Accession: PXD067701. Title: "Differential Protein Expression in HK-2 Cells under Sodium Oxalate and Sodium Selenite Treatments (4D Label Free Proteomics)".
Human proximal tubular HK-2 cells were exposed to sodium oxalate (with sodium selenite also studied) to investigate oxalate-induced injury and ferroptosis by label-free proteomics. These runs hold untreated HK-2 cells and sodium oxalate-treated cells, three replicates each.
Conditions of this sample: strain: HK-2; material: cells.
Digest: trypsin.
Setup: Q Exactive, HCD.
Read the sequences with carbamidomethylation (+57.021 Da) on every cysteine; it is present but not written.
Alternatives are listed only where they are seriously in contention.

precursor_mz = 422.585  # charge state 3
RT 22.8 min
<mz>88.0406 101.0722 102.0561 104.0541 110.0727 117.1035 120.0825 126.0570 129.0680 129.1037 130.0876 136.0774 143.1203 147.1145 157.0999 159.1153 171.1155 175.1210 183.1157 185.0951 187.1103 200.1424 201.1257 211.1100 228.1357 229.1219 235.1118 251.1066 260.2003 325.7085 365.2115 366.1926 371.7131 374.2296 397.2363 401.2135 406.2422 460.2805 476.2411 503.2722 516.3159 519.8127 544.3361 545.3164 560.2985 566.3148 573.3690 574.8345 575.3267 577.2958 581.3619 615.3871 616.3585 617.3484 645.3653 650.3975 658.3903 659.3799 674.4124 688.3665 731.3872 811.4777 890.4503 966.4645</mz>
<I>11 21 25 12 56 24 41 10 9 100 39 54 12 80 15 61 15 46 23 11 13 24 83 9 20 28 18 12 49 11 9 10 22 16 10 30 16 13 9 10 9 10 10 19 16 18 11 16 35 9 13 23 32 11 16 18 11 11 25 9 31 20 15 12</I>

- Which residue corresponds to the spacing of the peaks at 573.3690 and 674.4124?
  A difference of 101.0434 is observed; it matches threonine (T), residue mass 101.0477.

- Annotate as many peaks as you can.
  Imm-Q 101.0722
Imm-E 102.0561
Imm-H 110.0727
y1-H2O 129.1037
y1-NH3 130.0876
y1 147.1145
a2 200.1424
b2-NH3 211.1100
b2 228.1357
y2 260.2003
y7-H2O²⁺ 397.2363
y7²⁺ 406.2422
y4 460.2805
y9²⁺ 519.8127
y5 573.3690
y10-H2O²⁺ 574.8345
y10-NH3²⁺ 575.3267
y6 674.4124
y7 811.4777

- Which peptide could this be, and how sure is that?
  VQNIHTLAELK (secure, 99%)

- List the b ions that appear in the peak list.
  b2.

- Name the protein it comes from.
  Ribosome biogenesis protein BRX1 homolog (BRIX1, Q8TDN6), residues 143 to 153.

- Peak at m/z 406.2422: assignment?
  At m/z 406.2422: y7²⁺, corresponding to the last 7 residues (HTLAELK), charge 2+.

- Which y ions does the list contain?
  y1, y2, y4, y5, y6, y7 and y9.